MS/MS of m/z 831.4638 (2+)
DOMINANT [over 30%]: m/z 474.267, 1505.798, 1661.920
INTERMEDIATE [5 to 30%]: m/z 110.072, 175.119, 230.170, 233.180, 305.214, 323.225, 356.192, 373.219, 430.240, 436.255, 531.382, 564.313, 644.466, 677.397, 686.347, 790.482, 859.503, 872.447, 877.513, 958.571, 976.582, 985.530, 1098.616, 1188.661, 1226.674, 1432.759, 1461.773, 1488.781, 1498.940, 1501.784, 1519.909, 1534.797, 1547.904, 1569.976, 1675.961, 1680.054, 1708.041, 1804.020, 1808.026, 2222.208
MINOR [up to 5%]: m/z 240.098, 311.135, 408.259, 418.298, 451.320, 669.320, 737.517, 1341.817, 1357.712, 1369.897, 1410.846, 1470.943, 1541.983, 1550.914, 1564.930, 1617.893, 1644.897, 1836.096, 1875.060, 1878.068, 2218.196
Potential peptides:
#1 [TMTpro]-MQLLSVPDTPTR, probability 0.99
Chemical formula: C66[13C]7H125N17[15N]2O22S | Theoretical neutral mass: 1660.9143 Da | Intensity explained: 48% | Backbone bonds with an ion: 9 of 11 | Residues whose order the peaks leave open: P7-D8, P10-T11
Fragment assignments: 175.119 y1; 305.214 whole tag; 356.192 y3-NH3; 373.219 y3; 408.259 a1; 436.255 b1; 474.267 y4; 564.313 b2; 669.320 y6-NH3; 677.397 b3; 686.347 y6; 790.482 b4; 859.503 b5-H2O; 872.447 y8; 877.513 b5; 958.571 b6-H2O; 976.582 b6; 985.530 y9; 1098.616 y10; 1188.661 b8; 1226.674 y11; 1661.920 prec

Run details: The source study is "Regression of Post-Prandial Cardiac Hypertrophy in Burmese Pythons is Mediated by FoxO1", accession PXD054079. Source species: Python bivittatus. Sample conditions: material: heart ventricle tissue; mixed: pooled feeding timepoints (TMT multiplex). Protein cleavage by trypsin. Instrument used: Q Exactive HF-X. Processing: isotope clusters collapsed and converted to charge 1; other peaks left as measured.